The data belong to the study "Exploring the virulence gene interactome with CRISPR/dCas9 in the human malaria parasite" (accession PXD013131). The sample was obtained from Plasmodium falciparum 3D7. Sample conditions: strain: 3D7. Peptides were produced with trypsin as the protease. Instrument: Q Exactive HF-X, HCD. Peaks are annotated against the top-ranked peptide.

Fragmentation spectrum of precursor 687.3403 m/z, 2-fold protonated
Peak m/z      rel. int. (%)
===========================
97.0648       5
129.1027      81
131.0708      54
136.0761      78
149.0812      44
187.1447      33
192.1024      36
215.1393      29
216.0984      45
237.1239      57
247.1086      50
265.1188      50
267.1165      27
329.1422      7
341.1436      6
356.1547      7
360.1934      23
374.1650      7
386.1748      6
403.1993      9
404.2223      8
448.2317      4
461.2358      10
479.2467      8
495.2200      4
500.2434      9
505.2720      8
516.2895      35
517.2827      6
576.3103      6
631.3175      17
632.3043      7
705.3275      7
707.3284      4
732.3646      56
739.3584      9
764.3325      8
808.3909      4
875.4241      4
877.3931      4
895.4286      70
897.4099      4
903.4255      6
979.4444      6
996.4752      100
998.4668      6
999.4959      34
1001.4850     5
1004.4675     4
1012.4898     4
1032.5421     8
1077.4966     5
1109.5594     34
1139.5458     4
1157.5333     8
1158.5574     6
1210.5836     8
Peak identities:
ion	m/z
y4	516.29
y5	631.32
y6	732.36
y7	895.43
y8	996.48
y9	1109.56
b2	265.12
b4	479.25
y3-NH3	386.17
y8-NH3	979.44
b2-H2O	247.11
b3-H2O	360.19
b4-H2O	461.24
a2	237.12
internal-TI-CO	187.14
internal-TI	215.14
Imm-Y	136.08
Peptide call: YTITYTDINNR
Confidence: confident
Modifications: none | Calculated monoisotopic mass: 1372.6623 Da | Precursor error: +2.7 ppm | Share of listed intensity explained: 56% | Bond coverage: 6 of 10 | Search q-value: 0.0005